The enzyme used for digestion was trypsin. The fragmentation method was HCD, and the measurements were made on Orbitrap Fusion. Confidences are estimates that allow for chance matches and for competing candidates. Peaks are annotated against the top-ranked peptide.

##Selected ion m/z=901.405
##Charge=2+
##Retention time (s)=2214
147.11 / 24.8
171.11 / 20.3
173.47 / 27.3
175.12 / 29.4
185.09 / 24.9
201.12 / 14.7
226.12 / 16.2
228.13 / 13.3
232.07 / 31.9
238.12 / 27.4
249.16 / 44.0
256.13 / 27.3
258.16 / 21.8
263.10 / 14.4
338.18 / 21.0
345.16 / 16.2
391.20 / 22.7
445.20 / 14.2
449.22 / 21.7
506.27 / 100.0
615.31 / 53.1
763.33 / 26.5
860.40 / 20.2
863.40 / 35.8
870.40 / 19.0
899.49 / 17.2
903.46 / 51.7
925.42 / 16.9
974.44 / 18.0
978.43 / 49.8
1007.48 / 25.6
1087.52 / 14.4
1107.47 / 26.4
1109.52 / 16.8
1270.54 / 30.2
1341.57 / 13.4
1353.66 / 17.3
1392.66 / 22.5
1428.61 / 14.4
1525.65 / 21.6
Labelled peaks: y1 = 175.12; y4 = 506.27; y8 = 863.40; y9 = 978.43; y10 = 1107.47; y11 = 1270.54; y12 = 1341.57; y13 = 1428.61; y14 = 1525.65; y14^2 = 763.33; a2 = 249.16; PSA-H2O internal = 238.12; PSA internal = 256.13
First choice: YLPSAYEN[Deamidated]GANDPYAR
Probability correct: 99%
Alternatives: none
Calculated monoisotopic mass: 1800.7955 Da
Cleavages seen: 9 of 15
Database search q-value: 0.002
Precursor neutral mass: 1800.795 Da
Residues the ladder does not order: Y1-L2, G9-D12, P13-A15